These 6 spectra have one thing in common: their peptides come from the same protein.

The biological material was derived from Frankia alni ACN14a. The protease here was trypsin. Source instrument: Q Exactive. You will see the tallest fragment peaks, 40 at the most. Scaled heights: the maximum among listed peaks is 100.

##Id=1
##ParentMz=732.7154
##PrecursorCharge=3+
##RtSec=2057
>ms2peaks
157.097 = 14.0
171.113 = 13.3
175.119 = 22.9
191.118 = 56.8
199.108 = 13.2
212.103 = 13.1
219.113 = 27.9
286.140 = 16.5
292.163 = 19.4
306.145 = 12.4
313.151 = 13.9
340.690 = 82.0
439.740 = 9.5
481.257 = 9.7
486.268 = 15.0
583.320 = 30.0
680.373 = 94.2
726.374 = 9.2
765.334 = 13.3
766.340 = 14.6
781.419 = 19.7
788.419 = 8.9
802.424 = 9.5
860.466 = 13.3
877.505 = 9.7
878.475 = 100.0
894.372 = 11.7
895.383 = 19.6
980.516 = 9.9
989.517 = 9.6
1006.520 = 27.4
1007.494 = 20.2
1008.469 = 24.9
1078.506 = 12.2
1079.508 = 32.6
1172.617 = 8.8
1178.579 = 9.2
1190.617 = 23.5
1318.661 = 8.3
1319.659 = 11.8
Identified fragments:
y1+ +R: 175.119
y4+ +PVD: 486.268
y5+ +P: 583.320
y5++: 292.163
y6+ +P: 680.373
y6++: 340.690
y7+ +T: 781.419
y8+ +P: 878.475
y8++: 439.740
y11+ +PNT: 1190.617
y12+ +E: 1319.659
y15++ +GKV: 802.424
y19++: 989.517
b2+ +AF: 219.113
b3+ +S: 306.145
b10+: 1006.520
b13+ +PNT: 1318.661
y9-H2O++: 481.257
y11-H2O+: 1172.617
y19-H2O++: 980.516
a2+: 191.118
internal VG: 157.097
internal TP-CO: 171.113
internal TP: 199.108
internal PN: 212.103
internal PNT: 313.151
Candidates, best first:
- AFSSTVGKVEPNTPTPPPVDR (0.99)

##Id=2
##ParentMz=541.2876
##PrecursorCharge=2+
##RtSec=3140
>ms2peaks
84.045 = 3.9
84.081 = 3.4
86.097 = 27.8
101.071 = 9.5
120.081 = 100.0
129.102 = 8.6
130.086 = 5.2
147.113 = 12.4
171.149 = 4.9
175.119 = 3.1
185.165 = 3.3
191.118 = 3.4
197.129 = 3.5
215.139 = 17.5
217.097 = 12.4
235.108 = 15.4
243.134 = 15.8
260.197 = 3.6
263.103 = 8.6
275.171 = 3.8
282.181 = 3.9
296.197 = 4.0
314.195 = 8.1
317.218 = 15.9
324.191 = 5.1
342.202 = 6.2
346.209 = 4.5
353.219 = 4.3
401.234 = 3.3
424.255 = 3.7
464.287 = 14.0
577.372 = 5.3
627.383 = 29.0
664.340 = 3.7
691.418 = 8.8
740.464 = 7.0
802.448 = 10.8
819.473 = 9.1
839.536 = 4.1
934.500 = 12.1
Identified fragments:
y1+ +K: 147.113
y2+ +L: 260.197
y3+ +G: 317.218
y4+ +F: 464.287
y5+ +L: 577.372
y6+ +N: 691.418
y6++: 346.209
y7+ +Q: 819.473
y8+ +D: 934.500
b2+ +FD: 263.103
y1-H2O+: 129.102
y1-NH3+: 130.086
y7-NH3+: 802.448
a2+: 235.108
immonium Q-NH3: 84.045
immonium K-NH3: 84.081
immonium L/I: 86.097
immonium Q: 101.071
immonium F: 120.081
Candidates, best first:
- FDQNLFGLK (0.99)
Probable second peptide in the scan: ELVLPALAAGK [z=2] - b2+ 243.134, y3+ 275.171, b3+ 342.202, y7+ 627.383, y8+ 740.464, y9+ 839.536

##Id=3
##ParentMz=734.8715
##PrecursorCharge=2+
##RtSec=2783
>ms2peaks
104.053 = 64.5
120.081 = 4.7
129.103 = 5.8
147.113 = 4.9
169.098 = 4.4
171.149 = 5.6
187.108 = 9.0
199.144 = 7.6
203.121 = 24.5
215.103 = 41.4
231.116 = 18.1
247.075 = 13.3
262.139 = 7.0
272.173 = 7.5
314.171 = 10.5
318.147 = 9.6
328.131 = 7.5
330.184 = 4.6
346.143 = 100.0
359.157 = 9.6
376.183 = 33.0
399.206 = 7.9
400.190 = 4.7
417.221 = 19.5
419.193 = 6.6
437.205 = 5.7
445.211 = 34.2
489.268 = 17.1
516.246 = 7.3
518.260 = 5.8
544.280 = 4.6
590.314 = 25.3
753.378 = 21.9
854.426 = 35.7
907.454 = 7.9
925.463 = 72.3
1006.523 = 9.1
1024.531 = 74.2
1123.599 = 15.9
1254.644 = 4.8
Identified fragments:
y1+ +K: 147.113
y2+ +D: 262.139
y3+ +N: 376.183
y4+ +I: 489.268
y5+ +T: 590.314
y6+ +Y: 753.378
y7+ +T: 854.426
y8+ +A: 925.463
y9+ +V: 1024.531
y10+ +V: 1123.599
y11+ +M: 1254.644
b2+ +VD: 215.103
b3+ +M: 346.143
b4+ +V: 445.211
b5+ +V: 544.280
y1-H2O+: 129.103
y3-NH3+: 359.157
y8-H2O+: 907.454
y9-H2O+: 1006.523
b3-H2O+: 328.131
a2+: 187.108
a3+: 318.147
internal VV-CO: 171.149
internal VV: 199.144
internal MV-CO: 203.121
internal MV: 231.116
internal DM: 247.075
internal MVV: 330.184
internal ATYT: 437.205
immonium M: 104.053
Candidates, best first:
- VDMVVATYTINDK (0.99)

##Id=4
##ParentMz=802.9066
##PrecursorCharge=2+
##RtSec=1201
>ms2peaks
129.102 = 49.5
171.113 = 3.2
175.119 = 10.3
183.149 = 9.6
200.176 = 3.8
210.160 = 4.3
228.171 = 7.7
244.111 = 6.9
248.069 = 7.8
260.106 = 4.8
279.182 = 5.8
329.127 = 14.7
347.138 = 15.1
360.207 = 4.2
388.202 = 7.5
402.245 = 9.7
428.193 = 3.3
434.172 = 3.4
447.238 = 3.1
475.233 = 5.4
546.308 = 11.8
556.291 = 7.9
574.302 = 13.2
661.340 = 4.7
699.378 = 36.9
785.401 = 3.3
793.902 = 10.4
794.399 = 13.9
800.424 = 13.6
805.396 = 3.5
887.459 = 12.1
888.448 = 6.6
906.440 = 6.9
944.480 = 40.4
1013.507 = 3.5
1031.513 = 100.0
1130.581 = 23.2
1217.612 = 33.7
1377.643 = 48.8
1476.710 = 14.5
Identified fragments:
y1+ +R: 175.119
y3+ +NI: 402.245
y6+ +PAE: 699.378
y7+ +T: 800.424
y8+ +S: 887.459
y9+ +G: 944.480
y10+ +S: 1031.513
y11+ +V: 1130.581
y12+ +S: 1217.612
y13+ +C[Carbamidomethyl]: 1377.643
y14+ +V: 1476.710
b2+ +KV: 228.171
b3+ +C[Carbamidomethyl]: 388.202
b4+ +S: 475.233
b5+ +V: 574.302
b6+ +S: 661.340
b9+ +GST: 906.440
y10-H2O+: 1013.507
b2-H2O+: 210.160
b5-H2O+: 556.291
a2+: 200.176
a3+: 360.207
a4+: 447.238
a5+: 546.308
precursor-H2O++: 793.902
precursor-NH3++: 794.399
internal C[Carbamidomethyl]S: 248.069
internal VC[Carbamidomethyl]: 260.106
internal VC[Carbamidomethyl]S-H2O: 329.127
internal VC[Carbamidomethyl]S: 347.138
internal C[Carbamidomethyl]SVS: 434.172
Candidates, best first:
- KVC[Carbamidomethyl]SVSGSTPAENIR (0.99)

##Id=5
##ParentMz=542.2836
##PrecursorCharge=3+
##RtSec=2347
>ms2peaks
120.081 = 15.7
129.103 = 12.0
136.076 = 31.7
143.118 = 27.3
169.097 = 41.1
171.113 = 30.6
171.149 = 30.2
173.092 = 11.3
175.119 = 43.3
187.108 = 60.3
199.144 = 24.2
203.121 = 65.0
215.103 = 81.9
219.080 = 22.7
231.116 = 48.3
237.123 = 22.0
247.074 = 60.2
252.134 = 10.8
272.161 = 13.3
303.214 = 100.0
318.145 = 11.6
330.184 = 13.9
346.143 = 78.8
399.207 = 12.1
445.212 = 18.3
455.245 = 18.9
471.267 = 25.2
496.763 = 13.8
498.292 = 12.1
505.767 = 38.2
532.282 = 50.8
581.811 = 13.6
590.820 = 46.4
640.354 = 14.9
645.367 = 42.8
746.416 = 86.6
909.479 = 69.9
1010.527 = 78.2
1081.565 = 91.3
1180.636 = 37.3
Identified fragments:
y1+ +R: 175.119
y2+ +K: 303.214
y4+ +ND: 532.282
y5+ +I: 645.367
y6+ +T: 746.416
y7+ +Y: 909.479
y7++: 455.245
y8+ +T: 1010.527
y8++: 505.767
y9+ +A: 1081.565
y10+ +V: 1180.636
y10++: 590.820
y11++ +V: 640.354
b2+ +VD: 215.103
b3+ +M: 346.143
b4+ +V: 445.212
y8-H2O++: 496.763
y10-H2O++: 581.811
a2+: 187.108
a3+: 318.145
internal VA-CO: 143.118
internal VA: 171.113
internal VV-CO: 171.149
internal AT: 173.092
internal VV: 199.144
internal MV-CO: 203.121
internal DM-CO: 219.080
internal MV: 231.116
internal DM: 247.074
internal VAT: 272.161
internal MVV: 330.184
immonium Y: 136.076
Candidates, best first:
- VDMVVATYTINDKR (0.99)

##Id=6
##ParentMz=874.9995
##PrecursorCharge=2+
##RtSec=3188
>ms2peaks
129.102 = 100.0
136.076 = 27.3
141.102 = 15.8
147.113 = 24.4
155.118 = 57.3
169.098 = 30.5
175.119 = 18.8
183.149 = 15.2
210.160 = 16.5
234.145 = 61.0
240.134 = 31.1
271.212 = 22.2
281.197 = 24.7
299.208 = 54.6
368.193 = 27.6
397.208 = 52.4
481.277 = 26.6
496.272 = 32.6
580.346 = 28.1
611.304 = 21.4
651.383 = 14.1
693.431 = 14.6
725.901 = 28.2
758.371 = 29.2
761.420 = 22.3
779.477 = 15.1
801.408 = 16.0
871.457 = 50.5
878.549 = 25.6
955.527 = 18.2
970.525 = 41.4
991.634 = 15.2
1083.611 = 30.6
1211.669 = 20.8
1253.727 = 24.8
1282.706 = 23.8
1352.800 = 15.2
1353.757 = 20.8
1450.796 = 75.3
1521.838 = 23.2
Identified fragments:
y1+ +K: 147.113
y2+ +S: 234.145
y3+ +Y: 397.208
y4+ +V: 496.272
y5+ +D: 611.304
y6+ +F: 758.371
y7+ +L: 871.457
y8+ +V: 970.525
y9+ +L: 1083.611
y10+ +Q: 1211.669
y11+ +A: 1282.706
y13+ +PA: 1450.796
y13++: 725.901
y14+ +A: 1521.838
y14++: 761.420
b3+ +KVA: 299.208
b8+: 779.477
b9+ +V: 878.549
b10+ +L: 991.634
b12+ +FD: 1253.727
b13+ +V: 1352.800
y1-H2O+: 129.102
b2-H2O+: 210.160
b3-H2O+: 281.197
a3+: 271.212
internal AP-CO: 141.102
internal AP: 169.098
internal APA: 240.134
internal PAAQ: 368.193
internal PAAQL: 481.277
internal PAAQLV: 580.346
immonium Y: 136.076
Candidates, best first:
- KVAPAAQLVLFDVYSK (0.99)

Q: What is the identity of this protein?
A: Glutamate binding protein of ABC transporter system (FRAAL5714, Q0RDX0).

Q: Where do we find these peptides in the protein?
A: FDQNLFGLK (99-107), VDMVVATYTINDK (154-166), VDMVVATYTINDKR (154-167), KVCSVSGSTPAENIR (203-217), KVAPAAQLVLFDVYSK (218-233), AFSSTVGKVEPNTPTPPPVDR (307-327).

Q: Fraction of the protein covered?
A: The sequence coverage is 75 of 330 residues, equal to 23%.